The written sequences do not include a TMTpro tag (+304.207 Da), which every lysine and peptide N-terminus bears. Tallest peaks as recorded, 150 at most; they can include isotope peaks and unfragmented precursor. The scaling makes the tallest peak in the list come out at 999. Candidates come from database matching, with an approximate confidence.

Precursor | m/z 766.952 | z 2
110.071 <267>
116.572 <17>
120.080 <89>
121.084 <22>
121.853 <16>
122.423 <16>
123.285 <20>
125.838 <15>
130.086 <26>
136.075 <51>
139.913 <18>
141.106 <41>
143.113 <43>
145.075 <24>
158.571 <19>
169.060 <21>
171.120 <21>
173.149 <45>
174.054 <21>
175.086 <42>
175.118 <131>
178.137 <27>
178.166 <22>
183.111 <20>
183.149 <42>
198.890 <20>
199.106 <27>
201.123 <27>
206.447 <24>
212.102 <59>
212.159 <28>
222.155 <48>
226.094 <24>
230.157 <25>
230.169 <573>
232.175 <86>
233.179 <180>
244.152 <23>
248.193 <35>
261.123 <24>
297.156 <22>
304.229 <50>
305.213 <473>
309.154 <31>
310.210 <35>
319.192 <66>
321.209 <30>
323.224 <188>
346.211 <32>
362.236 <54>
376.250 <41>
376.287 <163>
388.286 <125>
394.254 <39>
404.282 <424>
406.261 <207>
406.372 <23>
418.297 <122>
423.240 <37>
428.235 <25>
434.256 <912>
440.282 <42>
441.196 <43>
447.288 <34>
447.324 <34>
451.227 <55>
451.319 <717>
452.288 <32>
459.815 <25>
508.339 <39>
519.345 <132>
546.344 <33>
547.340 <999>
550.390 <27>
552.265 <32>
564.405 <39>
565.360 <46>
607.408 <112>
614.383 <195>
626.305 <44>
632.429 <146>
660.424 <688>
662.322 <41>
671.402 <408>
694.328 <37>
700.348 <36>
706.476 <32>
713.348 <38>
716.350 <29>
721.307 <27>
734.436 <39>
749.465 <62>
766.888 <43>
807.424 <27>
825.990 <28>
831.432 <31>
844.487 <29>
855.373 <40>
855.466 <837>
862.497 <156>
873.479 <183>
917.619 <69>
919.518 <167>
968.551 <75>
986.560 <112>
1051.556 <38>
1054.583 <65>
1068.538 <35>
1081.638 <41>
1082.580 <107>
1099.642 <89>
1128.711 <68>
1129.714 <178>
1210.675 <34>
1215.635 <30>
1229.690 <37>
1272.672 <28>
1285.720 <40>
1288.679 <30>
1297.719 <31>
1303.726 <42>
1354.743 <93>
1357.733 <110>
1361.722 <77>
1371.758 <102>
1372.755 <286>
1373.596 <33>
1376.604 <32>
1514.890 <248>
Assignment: ELLW[+15.9949]GYK
Match confidence: probable
Modifications: oxidation on W4; Chemical formula: C61[13C]14H115N11[15N]4O18; Calculated mass: 1531.8896 Da; Share of listed intensity explained: 50%; Precursor neutral mass: 1531.889 Da
Labelled peaks: 451.319 is y1 | 614.383 is y2 | 671.402 is y3 | 873.479 is y4 | 986.560 is y5 | 1099.642 is y6 | 434.256 is b1 | 547.340 is b2 | 660.424 is b3 | 862.497 is b4 | 919.518 is b5 | 1082.580 is b6 | 855.466 is y4-18 | 844.487 is b4-18 | 406.261 is a1 | 519.345 is a2 | 632.429 is a3 | 1054.583 is a6 | 136.075 is imm Y | 305.213 is tag ion

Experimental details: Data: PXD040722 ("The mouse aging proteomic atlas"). The material is from Mus musculus. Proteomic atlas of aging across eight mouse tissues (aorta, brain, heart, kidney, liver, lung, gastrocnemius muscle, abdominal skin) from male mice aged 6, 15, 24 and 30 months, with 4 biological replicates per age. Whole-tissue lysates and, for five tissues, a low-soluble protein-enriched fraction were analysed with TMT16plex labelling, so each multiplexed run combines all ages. Sample details: strain: C57BL/6J; genotype: wild type; mixed in run: ages 6, 15, 24 and 30 months. Digestion protease: trypsin. Instrument = Orbitrap Fusion Lumos.